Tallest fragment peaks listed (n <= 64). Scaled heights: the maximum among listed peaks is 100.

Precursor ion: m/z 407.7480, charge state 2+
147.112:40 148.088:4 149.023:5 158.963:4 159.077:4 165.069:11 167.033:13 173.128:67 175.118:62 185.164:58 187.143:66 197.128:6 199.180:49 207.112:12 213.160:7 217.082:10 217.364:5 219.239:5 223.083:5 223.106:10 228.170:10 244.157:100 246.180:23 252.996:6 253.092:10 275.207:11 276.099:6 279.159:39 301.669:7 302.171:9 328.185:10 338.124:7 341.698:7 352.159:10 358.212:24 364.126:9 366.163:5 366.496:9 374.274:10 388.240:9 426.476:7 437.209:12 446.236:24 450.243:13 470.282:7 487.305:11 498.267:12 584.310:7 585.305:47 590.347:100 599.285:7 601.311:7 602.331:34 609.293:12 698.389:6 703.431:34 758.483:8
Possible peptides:
1) VIDVGRR 95%
Calculated monoisotopic mass: 813.4821 Da | Precursor mass error: -0.8 ppm | Backbone bonds with an ion: 5 of 6 | Protein match: 6-phosphofructo-2-kinase/fructose-2,6-bisphosphatase 3 (Pfkfb3, O35552) | Residues: 215-221 | Precursor neutral mass: 813.481 Da
Fragment matches:
147.112 40 none
148.088 4 none
149.023 5 none
158.963 4 none
159.077 4 none
165.069 11 none
167.033 13 none
173.128 67 none
175.118 62 y1
185.164 58 a2
187.143 66 none
197.128 6 none
199.180 49 none
207.112 12 none
213.160 7 b2
217.082 10 none
217.364 5 none
219.239 5 none
223.083 5 none
223.106 10 none
228.170 10 none
244.157 100 y4^2
246.180 23 none
252.996 6 none
253.092 10 none
275.207 11 none
276.099 6 none
279.159 39 none
301.669 7 y5^2
302.171 9 none
328.185 10 b3
338.124 7 none
341.698 7 none
352.159 10 none
358.212 24 y6^2
364.126 9 none
366.163 5 none
366.496 9 none
374.274 10 none
388.240 9 y3
426.476 7 none
437.209 12 none
446.236 24 none
450.243 13 none
470.282 7 y4-17
487.305 11 y4
498.267 12 none
584.310 7 none
585.305 47 y5-17
590.347 100 none
599.285 7 none
601.311 7 none
602.331 34 y5
609.293 12 none
698.389 6 y6-17
703.431 34 none
758.483 8 none

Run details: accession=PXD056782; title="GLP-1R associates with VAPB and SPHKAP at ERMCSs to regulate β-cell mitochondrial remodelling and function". The origin of the sample is Rattus norvegicus. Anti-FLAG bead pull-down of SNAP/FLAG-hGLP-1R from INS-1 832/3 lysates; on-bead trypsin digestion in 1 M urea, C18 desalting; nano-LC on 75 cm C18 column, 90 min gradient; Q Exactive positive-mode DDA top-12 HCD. Recorded for this sample: material: beta cell line (insulinoma cells); extract: anti-FLAG co-immunoprecipitate, on-bead tryptic digest. enzyme=trypsin. Mass spectrometer Q Exactive, fragmentation HCD.